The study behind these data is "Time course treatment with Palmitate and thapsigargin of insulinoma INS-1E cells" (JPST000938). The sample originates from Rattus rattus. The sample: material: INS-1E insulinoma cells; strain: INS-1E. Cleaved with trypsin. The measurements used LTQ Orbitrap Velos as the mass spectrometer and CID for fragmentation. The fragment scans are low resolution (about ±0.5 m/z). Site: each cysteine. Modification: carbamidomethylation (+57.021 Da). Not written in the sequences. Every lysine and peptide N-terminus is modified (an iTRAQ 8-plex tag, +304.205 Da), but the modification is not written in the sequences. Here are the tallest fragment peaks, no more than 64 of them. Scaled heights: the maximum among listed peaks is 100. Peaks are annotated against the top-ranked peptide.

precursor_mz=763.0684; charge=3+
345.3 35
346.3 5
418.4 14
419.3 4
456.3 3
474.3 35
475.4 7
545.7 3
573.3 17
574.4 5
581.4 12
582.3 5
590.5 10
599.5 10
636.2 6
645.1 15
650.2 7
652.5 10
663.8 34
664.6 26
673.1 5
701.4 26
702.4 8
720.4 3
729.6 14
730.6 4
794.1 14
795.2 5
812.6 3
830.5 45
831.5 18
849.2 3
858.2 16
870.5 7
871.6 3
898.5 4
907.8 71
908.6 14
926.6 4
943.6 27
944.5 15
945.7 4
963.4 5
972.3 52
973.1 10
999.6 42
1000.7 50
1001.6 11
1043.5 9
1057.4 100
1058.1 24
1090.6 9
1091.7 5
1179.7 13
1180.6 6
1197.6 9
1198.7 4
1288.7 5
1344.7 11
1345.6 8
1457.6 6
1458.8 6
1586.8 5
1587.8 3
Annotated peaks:
  345.3 y3 +GIR
  474.3 y4 +E
  573.3 y5 +V
  701.4 y6 +Q
  830.5 y7 +E
  943.6 y8 +L
  1090.6 y9 +F
  545.7 y9++
  1288.7 y11 +PT
  645.1 y11++
  418.4 b1 +L
  581.4 b2 +Y
  652.5 b3 +A
  870.5 b4 +W[+31.9898]
  999.6 b5 +E
  1197.6 b7 +PT
  599.5 b7++
  1344.7 b8 +F
  673.1 b8++
  729.6 b9++ +L
  1586.8 b10 +E
  794.1 b10++
  858.2 b11++ +Q
  907.8 b12++ +V
  972.3 b13++ +E
  1000.7 b14++ +G
  1057.4 b15++ +I
  456.3 y4-H2O
  1179.7 b7-H2O
  663.8 b8-H2O++
  720.4 b9-H2O++
  849.2 b11-H2O++
  898.5 b12-H2O++
  419.3 b1 M+1
  475.4 y4 M+1
  574.4 y5 M+1
  582.3 b2 M+1
  702.4 y6 M+1
  831.5 y7 M+1
  871.6 b4 M+1
  944.5 y8 M+1
  1091.7 y9 M+1
  1180.6 b7-H2O M+1
  1198.7 b7 M+1
  1345.6 b8 M+1
  1587.8 b10 M+1
Ranking:
1. LYAW[+31.9898]EPTFLEQVEGIR - 90%
PTMs: dioxidation on W4 | Formula: C99[13C]7H159N24[15N]O31 | Theoretical neutral mass: 2286.1839 Da | Matched intensity: 84% | Cleavages seen: 14 of 15 | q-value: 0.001 | Source protein: ATP-binding cassette sub-family C member 3 (Abcc3, O88563) | Position in protein: 501-516 | Observed mass: 2286.183 Da | Order taken from the database: P6-T7